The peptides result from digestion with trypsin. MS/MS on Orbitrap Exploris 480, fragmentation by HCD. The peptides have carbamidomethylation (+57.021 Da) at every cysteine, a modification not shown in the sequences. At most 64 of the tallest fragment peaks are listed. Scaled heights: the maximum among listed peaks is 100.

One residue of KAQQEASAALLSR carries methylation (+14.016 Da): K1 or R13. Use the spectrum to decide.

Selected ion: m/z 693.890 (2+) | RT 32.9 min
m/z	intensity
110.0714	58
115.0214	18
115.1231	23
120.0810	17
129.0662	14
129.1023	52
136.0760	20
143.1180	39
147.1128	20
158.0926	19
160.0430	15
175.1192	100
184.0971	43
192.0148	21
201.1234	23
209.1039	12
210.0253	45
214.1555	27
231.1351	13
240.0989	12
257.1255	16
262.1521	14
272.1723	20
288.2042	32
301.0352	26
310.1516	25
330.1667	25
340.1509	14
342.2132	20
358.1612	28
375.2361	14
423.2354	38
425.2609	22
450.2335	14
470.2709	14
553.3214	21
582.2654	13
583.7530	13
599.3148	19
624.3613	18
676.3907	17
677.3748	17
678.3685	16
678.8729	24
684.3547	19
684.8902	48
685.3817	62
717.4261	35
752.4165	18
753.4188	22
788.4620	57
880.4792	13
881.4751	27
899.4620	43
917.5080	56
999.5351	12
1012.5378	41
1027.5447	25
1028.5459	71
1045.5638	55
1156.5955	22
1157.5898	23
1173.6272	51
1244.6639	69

The modification is on K1: K[Methyl]AQQEASAALLSR. Take y1 at 175.1192, y8 at 788.4620 and y12 at 1244.6639: this evidence fits K1 and not R13.

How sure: good
Fragment ions:
| m/z | ion |
|---|---|
| 115.1231 | a1 |
| 158.0926 | y1-17 |
| 175.1192 | y1 |
| 201.1234 | internal LS |
| 214.1555 | b2 |
| 257.1255 | internal QQ |
| 262.1521 | y2 |
| 342.2132 | b3 |
| 375.2361 | y3 |
| 450.2335 | b9(2+) |
| 470.2709 | b4 |
| 599.3148 | b5 |
| 684.8902 | precursor-18(2+) |
| 685.3817 | precursor-17(2+) |
| 717.4261 | y7 |
| 788.4620 | y8 |
| 899.4620 | b9 |
| 917.5080 | y9 |
| 1012.5378 | b10 |
| 1027.5447 | y10-18 |
| 1028.5459 | y10-17 |
| 1045.5638 | y10 |
| 1156.5955 | y11-17 |
| 1157.5898 | y11-17 M+1 |
| 1173.6272 | y11 |
| 1244.6639 | y12 |